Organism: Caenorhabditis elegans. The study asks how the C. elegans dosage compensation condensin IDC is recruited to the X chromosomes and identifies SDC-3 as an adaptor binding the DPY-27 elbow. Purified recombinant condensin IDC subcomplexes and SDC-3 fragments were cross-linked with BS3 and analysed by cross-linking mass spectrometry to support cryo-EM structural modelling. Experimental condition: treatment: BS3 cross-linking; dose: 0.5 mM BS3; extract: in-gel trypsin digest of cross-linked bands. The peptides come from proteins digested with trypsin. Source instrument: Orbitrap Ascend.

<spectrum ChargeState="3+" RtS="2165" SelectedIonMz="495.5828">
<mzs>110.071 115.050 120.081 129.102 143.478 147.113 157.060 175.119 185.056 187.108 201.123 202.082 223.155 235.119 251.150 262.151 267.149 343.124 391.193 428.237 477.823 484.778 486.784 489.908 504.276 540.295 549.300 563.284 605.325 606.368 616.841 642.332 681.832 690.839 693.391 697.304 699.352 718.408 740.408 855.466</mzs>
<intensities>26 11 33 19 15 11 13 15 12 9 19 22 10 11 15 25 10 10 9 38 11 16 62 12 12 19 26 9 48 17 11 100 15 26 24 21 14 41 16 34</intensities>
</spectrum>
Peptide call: SNGEEIHLTLESR
P(correct): 99%
Could also be: none found
Mods: none | Error: -0.1 ppm | Taxon: Caenorhabditis elegans | Observed mass: 1483.727 Da | Specificity: one end was not made by the enzyme
Fragment ions: 642.332 [y11++] | 605.325 [y5] | 718.408 [y6] | 428.237 [y7++] | 855.466 [y7] | 690.839 [y12-NH3++] | 110.071 [Imm-H] | 549.300 [y9++] | 262.151 [y2] | 202.082 [b2] | 540.295 [y9-H2O++] | 484.778 [y8++] | 175.119 [y1] | 251.150 [internal IH] | 699.352 [y12++] | 504.276 [y4] | 185.056 [b2-NH3] | 489.908 [parent-NH3+++] | 223.155 [internal IH-CO] | 391.193 [y3]